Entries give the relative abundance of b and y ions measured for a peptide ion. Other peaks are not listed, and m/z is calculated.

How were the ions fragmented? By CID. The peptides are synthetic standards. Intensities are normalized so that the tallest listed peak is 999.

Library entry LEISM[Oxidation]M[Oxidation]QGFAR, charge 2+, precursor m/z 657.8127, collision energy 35
243.134/250 "b2"
246.156/130 "y2"
356.218/80 "b3"
393.224/70 "y3"
436.691/40 "y7²⁺"
443.250/10 "b4"
450.246/200 "y4"
480.207/90 "y8²⁺"
536.749/999 "y9²⁺"
578.305/150 "y5"
590.285/60 "b5"
601.271/50 "y10²⁺"
725.340/170 "y6"
737.321/40 "b6"
865.379/70 "b7"
872.375/120 "y7"
922.401/50 "b8"
959.407/639 "y8"
1069.469/90 "b9"
1072.491/250 "y9"
1140.506/100 "b10"

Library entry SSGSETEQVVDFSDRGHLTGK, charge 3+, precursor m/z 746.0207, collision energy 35
305.182/10 "y3"
319.125/20 "b4"
384.727/30 "y7²⁺"
418.266/10 "y4"
442.241/10 "y8²⁺"
448.167/30 "b5"
485.757/20 "y9²⁺"
549.215/20 "b6"
559.291/100 "y10²⁺"
612.346/20 "y6"
616.805/150 "y11²⁺"
666.339/160 "y12²⁺"
678.258/20 "b7"
715.873/170 "y13²⁺"
768.448/20 "y7"
779.902/250 "y14²⁺"
806.316/20 "b8"
844.424/340 "y15²⁺"
883.474/10 "y8"
894.947/789 "y16²⁺"
905.385/20 "b9"
909.898/20 "b17²⁺"
959.469/460 "y17²⁺"
966.440/20 "b18²⁺"
970.506/50 "y9"
1002.985/280 "y18²⁺"
1004.453/80 "b10"
1016.964/10 "b19²⁺"
1031.495/999 "y19²⁺"
1045.475/30 "b20²⁺"
1075.011/30 "y20²⁺"
1117.575/20 "y10"
1119.480/30 "b11"

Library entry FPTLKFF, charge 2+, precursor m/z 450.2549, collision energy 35
166.086/40 "y1"
245.128/230 "b2"
313.155/60 "y2"
328.194/70 "y5²⁺"
346.176/10 "b3"
367.715/40 "b6²⁺"
376.721/709 "y6²⁺"
441.250/999 "y3"
554.334/50 "y4"
587.355/50 "b5"
655.381/370 "y5"
734.424/60 "b6"
752.434/140 "y6"

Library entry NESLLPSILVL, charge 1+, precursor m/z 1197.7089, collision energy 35
444.209/10 "b4"
457.338/10 "y4"
557.293/60 "b5"
641.423/450 "y6"
654.346/40 "b6"
741.378/50 "b7"
754.507/100 "y7"
854.462/190 "b8"
867.591/10 "y8"
954.623/30 "y9"
967.546/240 "b9"
1066.614/999 "b10"
1083.666/20 "y10"

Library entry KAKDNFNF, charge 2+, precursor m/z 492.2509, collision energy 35
166.086/176 "y1"
200.139/235 "b2"
279.156/176 "b5²⁺"
280.129/294 "y2"
328.234/118 "b3"
392.685/999 "y6²⁺"
409.711/411 "b7²⁺"
427.198/294 "y3"
428.203/176 "y7²⁺"
443.261/411 "b4"
541.241/176 "y4"
557.304/176 "b5"
656.267/118 "y5"
704.373/588 "b6"
784.362/705 "y6"
818.416/235 "b7"
855.400/646 "y7"

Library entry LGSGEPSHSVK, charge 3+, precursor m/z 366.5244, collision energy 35
171.113/130 "b2"
235.640/20 "y4²⁺"
258.145/20 "b3"
327.682/180 "y6²⁺"
333.213/20 "y3"
383.180/30 "b8²⁺"
420.714/80 "y8²⁺"
426.696/30 "b9²⁺"
444.209/20 "b5"
464.230/589 "y9²⁺"
470.272/10 "y4"
476.230/30 "b10²⁺"
492.741/999 "y10²⁺"
654.357/80 "y6"

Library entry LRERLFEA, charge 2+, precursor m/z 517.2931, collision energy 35
270.192/97 "b2"
278.172/146 "b4²⁺"
334.714/49 "b5²⁺"
399.235/219 "b3"
408.248/171 "b6²⁺"
460.751/97 "y7²⁺"
472.769/999 "b7²⁺"
555.336/24 "b4"
635.351/219 "y5"
764.394/244 "y6"